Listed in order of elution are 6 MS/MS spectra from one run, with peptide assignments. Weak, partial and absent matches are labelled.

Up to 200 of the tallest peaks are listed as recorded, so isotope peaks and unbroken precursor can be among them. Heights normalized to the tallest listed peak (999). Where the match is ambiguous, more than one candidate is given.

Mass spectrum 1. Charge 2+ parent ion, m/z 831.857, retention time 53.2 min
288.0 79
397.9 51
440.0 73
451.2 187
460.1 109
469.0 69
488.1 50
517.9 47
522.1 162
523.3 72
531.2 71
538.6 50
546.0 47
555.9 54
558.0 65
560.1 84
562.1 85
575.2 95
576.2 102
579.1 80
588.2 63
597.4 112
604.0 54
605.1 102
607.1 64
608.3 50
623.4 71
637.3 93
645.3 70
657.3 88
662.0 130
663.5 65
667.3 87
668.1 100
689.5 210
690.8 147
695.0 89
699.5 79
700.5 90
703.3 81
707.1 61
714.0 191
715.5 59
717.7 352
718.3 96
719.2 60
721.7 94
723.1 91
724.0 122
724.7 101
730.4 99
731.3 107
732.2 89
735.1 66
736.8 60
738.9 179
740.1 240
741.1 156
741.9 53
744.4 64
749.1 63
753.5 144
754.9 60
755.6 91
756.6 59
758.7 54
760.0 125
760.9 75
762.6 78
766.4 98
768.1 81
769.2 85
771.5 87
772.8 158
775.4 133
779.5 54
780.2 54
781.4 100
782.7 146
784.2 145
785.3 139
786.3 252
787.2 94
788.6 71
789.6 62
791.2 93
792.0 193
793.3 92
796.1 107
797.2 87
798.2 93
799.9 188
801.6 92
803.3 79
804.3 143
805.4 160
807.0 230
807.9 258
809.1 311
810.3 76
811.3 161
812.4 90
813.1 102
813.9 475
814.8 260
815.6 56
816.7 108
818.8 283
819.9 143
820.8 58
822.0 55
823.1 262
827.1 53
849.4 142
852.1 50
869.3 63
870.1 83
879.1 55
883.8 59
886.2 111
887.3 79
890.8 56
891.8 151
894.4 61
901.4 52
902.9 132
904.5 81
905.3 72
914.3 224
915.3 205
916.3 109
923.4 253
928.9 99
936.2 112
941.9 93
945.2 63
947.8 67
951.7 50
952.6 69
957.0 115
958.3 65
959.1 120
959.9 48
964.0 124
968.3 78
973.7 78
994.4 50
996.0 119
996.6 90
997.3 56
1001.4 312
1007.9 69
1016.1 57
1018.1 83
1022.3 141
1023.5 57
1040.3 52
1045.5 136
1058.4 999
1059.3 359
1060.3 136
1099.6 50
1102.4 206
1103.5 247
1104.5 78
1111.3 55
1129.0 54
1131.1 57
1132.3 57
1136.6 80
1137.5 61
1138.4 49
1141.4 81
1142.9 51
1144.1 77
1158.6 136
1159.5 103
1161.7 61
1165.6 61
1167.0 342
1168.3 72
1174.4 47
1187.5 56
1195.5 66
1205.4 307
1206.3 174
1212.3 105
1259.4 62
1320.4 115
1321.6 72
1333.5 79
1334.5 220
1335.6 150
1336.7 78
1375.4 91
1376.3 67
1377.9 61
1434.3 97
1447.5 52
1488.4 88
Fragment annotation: 451.2 [y3], 522.1 [y4], 637.3 [y5], 740.1 [y6], 914.3 [y8], 1001.4 [y9], 1058.4 [y10], 1205.4 [y11], 1320.4 [y12], 1434.3 [y13], 717.7 [y13^2], 605.1 [b5], 662.0 [b6], 749.1 [b7], 923.4 [b9], 1141.4 [b11], 1212.3 [b12], 1375.4 [b13], 1488.4 [b14], 1040.3 [y10-H2O], 1187.5 [y11-H2O], 440.0 [b4-H2O], 588.2 [b5-NH3], 645.3 [b6-NH3], 523.3 [y4 13C], 1059.3 [y10 13C], 1206.3 [y11 13C], 1321.6 [y12 13C], 1376.3 [b13 13C]
Candidate: VENDFGSSSCDAYLR
Confidence in the match: confident, 99%
PTMs: none
Explained intensity: 22%

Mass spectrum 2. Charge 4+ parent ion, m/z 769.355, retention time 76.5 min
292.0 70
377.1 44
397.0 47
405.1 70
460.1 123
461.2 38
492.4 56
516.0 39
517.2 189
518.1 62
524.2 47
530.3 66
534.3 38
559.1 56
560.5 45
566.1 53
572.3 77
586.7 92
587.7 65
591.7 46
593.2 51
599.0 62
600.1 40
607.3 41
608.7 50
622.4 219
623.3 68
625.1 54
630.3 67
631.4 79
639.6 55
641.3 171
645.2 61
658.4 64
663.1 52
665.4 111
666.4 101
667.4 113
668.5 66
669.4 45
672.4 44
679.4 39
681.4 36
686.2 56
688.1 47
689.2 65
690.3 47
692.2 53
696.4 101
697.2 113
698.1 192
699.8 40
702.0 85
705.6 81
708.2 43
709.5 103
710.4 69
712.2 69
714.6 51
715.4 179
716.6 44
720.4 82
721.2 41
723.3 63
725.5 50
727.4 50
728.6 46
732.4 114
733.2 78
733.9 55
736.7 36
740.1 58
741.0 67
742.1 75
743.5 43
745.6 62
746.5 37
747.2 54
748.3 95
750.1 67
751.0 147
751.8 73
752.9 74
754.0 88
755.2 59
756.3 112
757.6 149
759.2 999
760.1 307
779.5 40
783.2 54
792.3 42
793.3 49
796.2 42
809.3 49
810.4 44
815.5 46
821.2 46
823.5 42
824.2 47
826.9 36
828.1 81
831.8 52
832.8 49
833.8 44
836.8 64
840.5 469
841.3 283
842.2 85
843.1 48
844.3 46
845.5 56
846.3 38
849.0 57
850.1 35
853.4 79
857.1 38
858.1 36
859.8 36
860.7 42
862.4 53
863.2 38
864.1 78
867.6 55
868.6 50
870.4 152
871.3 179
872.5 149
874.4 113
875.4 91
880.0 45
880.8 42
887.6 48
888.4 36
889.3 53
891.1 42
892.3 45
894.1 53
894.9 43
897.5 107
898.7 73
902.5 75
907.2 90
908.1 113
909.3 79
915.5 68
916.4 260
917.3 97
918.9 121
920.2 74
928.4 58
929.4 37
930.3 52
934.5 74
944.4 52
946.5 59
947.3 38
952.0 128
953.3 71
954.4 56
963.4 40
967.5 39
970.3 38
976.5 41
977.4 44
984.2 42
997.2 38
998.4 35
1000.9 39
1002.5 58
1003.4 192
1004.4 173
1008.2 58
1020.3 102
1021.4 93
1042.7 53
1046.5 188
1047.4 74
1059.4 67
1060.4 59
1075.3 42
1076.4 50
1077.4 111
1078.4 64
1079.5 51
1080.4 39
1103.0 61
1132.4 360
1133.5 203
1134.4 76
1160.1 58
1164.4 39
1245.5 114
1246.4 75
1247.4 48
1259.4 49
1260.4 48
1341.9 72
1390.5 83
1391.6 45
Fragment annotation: 593.2 [y5], 756.3 [y6], 870.4 [y7], 702.0 [y12^2], 759.2 [y13^2], 916.4 [y16^2], 952.0 [y17^2], 946.5 [b8], 586.7 [b10^2], 622.4 [b11^2], 1046.5 [b19^2], 828.1 [b15-H2O^2], 947.3 [b8 13C]
Candidate: MKEEEVEALLAGQEDSN(deam)GC(cam)INYEAFVK
Confidence in the match: fairly confident, 95%
PTMs: deamidation on N17 and carbamidomethylation on C19
Explained intensity: 15%

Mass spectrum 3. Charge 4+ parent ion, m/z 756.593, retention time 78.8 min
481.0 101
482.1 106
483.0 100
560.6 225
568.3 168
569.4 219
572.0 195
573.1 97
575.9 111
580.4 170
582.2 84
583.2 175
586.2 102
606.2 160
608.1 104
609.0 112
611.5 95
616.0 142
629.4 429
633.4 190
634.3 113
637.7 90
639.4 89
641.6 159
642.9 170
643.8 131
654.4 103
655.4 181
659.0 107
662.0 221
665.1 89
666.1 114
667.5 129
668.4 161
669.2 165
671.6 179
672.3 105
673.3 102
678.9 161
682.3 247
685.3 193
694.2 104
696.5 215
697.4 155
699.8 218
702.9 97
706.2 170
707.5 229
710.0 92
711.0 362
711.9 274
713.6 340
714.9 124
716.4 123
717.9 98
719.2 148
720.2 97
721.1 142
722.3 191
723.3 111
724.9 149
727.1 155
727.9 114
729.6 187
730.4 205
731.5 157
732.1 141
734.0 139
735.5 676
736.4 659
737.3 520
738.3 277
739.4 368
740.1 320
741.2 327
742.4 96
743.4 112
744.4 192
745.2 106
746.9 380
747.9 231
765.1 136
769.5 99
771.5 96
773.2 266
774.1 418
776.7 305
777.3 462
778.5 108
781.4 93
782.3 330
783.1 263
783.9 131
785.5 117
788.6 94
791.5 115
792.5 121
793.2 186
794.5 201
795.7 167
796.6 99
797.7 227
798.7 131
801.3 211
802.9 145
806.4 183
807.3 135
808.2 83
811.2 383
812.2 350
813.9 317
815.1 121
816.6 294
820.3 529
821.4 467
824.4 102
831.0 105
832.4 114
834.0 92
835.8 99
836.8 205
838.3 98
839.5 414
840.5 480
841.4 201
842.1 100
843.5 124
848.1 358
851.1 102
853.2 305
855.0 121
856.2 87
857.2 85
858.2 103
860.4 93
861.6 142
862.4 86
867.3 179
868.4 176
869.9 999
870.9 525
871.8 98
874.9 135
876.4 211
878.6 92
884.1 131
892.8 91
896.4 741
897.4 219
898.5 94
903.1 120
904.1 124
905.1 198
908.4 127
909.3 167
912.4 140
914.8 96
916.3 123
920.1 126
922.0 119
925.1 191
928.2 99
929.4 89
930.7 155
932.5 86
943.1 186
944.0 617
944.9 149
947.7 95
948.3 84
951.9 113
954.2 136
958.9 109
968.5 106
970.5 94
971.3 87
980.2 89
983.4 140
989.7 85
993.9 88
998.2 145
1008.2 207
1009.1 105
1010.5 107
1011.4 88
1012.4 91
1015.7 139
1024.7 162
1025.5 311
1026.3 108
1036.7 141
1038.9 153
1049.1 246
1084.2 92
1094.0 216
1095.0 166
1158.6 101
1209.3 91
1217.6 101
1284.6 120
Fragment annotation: 794.5 [y6], 777.3 [y12^2], 869.9 [y13^2], 629.4 [y14^3], 839.5 [y20^3], 1284.6 [b11]
Candidate: LQHQVTEDGEFWMSYDDFVYHFTK at M+1
Confidence in the match: fairly confident, 95%
PTMs: none
Explained intensity: 7%

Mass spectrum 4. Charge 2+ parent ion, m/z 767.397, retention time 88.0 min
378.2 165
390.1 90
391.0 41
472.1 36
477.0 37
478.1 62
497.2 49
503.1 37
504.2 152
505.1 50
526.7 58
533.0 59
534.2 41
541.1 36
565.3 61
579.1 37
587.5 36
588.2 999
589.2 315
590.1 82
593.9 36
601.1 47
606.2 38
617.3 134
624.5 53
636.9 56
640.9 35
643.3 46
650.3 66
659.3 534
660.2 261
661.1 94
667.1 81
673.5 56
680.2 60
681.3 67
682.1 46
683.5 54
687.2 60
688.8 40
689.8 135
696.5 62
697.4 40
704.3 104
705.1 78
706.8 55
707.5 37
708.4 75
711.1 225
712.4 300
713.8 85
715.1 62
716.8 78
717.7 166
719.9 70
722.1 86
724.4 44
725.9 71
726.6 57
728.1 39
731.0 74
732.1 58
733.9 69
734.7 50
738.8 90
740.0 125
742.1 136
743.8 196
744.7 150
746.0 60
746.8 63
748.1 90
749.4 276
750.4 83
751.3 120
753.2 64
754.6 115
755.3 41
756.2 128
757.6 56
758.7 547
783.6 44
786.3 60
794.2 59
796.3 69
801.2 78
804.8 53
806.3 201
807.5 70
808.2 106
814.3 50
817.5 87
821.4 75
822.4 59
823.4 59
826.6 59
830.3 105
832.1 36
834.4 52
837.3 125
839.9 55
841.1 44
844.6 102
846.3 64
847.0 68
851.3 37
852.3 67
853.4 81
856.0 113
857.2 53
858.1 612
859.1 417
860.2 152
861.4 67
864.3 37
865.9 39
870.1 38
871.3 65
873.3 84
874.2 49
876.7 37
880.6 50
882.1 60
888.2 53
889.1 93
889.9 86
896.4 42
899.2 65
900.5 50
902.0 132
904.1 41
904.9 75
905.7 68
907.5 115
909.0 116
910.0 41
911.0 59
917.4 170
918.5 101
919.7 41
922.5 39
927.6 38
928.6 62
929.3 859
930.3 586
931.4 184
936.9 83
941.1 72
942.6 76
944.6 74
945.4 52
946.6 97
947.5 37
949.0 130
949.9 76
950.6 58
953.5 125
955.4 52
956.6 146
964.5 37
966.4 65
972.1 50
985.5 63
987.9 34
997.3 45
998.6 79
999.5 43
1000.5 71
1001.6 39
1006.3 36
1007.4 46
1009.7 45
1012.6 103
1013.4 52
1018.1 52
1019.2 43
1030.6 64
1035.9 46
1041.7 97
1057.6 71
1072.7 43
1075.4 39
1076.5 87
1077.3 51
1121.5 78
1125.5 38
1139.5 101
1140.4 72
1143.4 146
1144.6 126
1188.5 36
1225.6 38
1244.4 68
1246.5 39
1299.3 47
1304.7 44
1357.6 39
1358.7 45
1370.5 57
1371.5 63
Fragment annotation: 504.2 [y4], 617.3 [y5], 704.3 [y6], 817.5 [y7], 946.6 [y8], 588.2 [b5], 830.3 [b7], 917.4 [b8], 1143.4 [b10], 1012.6 [b9-H2O], 758.7 [prec-H2O^2], 505.1 [y4 13C], 589.2 [b5 13C], 918.5 [b8 13C], 947.5 [y8 13C], 1013.4 [b9-H2O 13C], 1144.6 [b10 13C]
Candidate: DVMLEELSLLTN(deam)R
Confidence in the match: fairly confident, 90%
PTMs: deamidation on N12
Explained intensity: 17%

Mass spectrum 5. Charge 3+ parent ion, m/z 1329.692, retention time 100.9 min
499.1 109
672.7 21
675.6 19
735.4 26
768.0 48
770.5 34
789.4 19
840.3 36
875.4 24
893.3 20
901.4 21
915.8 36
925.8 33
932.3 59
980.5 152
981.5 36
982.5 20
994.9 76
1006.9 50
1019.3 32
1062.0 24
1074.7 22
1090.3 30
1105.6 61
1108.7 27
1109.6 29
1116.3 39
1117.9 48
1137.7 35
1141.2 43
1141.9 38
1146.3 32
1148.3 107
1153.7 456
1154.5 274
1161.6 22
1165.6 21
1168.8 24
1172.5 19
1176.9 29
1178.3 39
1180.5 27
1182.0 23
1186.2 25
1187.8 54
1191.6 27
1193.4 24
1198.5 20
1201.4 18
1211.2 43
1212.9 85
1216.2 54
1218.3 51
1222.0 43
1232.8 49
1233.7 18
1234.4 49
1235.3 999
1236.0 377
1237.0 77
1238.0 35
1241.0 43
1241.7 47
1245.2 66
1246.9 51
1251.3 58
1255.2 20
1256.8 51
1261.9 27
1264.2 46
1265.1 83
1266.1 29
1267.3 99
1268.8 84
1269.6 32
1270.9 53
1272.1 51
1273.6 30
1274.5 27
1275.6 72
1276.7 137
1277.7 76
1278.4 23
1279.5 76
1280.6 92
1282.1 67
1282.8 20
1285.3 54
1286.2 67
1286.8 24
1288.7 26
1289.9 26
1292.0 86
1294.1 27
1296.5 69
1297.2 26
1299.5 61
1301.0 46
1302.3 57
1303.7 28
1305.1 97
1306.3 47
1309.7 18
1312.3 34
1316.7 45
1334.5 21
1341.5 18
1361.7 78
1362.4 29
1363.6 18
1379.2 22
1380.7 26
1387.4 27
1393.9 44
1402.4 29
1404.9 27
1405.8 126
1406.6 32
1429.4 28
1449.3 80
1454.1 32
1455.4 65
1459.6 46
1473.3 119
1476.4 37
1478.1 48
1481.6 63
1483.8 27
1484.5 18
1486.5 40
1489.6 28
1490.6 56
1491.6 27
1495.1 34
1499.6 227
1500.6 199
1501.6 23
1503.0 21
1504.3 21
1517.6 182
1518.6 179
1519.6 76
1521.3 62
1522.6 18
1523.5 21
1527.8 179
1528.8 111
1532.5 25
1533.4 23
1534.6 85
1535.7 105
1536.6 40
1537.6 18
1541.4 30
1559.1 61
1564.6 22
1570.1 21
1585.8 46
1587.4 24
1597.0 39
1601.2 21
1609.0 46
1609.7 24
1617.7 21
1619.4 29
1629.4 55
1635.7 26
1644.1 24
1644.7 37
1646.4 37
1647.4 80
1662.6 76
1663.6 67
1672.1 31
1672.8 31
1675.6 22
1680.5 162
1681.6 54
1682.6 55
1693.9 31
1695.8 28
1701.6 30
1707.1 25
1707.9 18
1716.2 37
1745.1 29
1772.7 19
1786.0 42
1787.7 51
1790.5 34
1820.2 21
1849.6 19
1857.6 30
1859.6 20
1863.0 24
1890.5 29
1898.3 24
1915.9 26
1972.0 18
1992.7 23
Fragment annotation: 499.1 [y5], 980.5 [y10], 1534.6 [y15], 1153.7 [y22^2], 1235.3 [y23^2], 1292.0 [y24^2], 1527.8 [y29^2], 932.3 [b9], 1517.6 [b15], 1680.5 [b16], 1499.6 [b15-H2O], 981.5 [y10 13C], 1518.6 [b15 13C], 1681.6 [b16 13C]
Candidate: SWQTAASTVSASNLIYPIFVTDVPDDVQPIASLPGVAR at M+1
Confidence in the match: doubtful, 35%
Lower-ranked matches: something else - leaning, 65%

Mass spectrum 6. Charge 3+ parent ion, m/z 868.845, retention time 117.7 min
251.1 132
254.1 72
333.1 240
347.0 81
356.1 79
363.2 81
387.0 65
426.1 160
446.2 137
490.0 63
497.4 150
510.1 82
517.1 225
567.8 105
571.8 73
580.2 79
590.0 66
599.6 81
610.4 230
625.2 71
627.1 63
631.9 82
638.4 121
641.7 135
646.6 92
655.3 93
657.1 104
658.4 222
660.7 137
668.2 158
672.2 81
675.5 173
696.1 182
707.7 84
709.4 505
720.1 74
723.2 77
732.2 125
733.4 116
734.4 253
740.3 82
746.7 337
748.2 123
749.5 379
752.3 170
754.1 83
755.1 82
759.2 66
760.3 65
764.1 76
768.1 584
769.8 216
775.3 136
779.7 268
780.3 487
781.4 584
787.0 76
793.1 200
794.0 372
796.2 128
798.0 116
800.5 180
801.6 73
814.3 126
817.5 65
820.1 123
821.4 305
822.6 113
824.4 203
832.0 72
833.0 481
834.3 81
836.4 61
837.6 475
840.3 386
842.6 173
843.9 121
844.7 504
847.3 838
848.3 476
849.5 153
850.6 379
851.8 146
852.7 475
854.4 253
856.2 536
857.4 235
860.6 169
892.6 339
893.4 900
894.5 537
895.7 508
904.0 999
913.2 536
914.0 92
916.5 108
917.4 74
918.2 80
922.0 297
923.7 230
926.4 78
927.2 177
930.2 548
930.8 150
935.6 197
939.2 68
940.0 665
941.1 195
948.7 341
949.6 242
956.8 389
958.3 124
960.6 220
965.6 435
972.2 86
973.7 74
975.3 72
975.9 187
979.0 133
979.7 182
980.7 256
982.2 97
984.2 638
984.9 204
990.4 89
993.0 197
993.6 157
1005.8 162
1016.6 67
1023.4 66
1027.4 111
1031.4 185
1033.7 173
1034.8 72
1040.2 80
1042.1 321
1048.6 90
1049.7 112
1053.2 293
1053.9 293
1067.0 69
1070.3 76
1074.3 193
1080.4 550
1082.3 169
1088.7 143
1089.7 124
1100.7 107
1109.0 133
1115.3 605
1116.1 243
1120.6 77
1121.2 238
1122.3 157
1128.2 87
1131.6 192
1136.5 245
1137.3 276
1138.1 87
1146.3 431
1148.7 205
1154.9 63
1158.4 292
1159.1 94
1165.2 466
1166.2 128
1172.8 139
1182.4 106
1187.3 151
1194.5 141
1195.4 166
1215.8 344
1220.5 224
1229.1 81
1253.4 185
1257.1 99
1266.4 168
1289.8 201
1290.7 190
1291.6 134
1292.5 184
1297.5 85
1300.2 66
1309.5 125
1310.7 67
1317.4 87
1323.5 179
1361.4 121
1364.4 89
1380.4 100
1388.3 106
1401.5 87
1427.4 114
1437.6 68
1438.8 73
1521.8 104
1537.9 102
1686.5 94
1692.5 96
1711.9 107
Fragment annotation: 333.1 [y3], 446.2 [y4], 517.1 [y5], 834.3 [y8], 935.6 [y9], 1048.6 [y10], 658.4 [y13^2], 1711.9 [y17], 856.2 [y17^2], 913.2 [y18^2], 948.7 [y19^2], 984.2 [y20^2], 1033.7 [y21^2], 638.4 [b7], 709.4 [b8], 780.3 [b9], 893.4 [b10], 990.4 [b11], 1080.4 [b23^2], 1165.2 [b25^2], 1215.8 [b26^2], 918.2 [y9-NH3], 894.5 [b10 13C]
Candidate: IAVALAVAAIPEGLPAVITTCLALGTR
Confidence in the match: leaning, 75%
Lower-ranked matches: something else - doubtful, 25%

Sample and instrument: Proteins were proteolysed with trypsin. Ions fragmented via CID. MS2 resolution: low (0.5 m/z tolerance).